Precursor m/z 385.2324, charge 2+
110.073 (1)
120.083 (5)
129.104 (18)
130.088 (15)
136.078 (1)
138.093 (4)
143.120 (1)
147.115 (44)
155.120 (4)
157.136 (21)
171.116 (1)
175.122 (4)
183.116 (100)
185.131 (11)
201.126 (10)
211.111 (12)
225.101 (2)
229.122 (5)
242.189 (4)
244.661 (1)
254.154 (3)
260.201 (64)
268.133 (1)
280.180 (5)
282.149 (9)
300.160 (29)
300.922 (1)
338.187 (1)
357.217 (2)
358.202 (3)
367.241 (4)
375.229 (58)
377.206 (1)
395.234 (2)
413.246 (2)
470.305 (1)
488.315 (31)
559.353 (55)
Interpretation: [Gln->pyro-Glu]-QVALDLK (0.50) / [Gln->pyro-Glu]-QVAIDLK (0.50)
Fragment assignments, assuming the first:
| m/z | ion |
|---|---|
| 147.115 | y1 |
| 260.201 | y2 |
| 375.229 | y3 |
| 488.315 | y4 |
| 244.661 | y4 2+ |
| 559.353 | y5 |
| 280.180 | y5 2+ |
| 211.111 | b2 |
| 282.149 | b3 |
| 395.234 | b4 |
| 129.104 | y1-H2O |
| 130.088 | y1-NH3 |
| 242.189 | y2-H2O |
| 357.217 | y3-H2O |
| 358.202 | y3-NH3 |
| 470.305 | y4-H2O |
| 183.116 | a2 |
| 254.154 | a3 |
| 367.241 | a4 |
| 143.120 | internal VA-CO |
| 157.136 | internal AL-CO |
| 171.116 | internal VA |
| 185.131 | internal AL |
| 201.126 | internal LD-CO |
| 229.122 | internal LD |
| 300.160 | internal ALD |
| 413.246 | internal ALDL |

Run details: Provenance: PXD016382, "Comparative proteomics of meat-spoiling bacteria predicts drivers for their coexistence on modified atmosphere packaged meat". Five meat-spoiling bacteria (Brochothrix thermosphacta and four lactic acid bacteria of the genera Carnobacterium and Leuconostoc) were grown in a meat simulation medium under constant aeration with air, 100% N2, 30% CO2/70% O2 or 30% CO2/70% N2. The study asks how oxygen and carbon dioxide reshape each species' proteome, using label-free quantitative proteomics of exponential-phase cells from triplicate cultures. Recorded for this sample: material: bacterial cells; medium: meat simulation medium; time: exponential growth phase. Proteolytic enzyme: trypsin. Instrument: Q Exactive HF-X; fragmentation: HCD.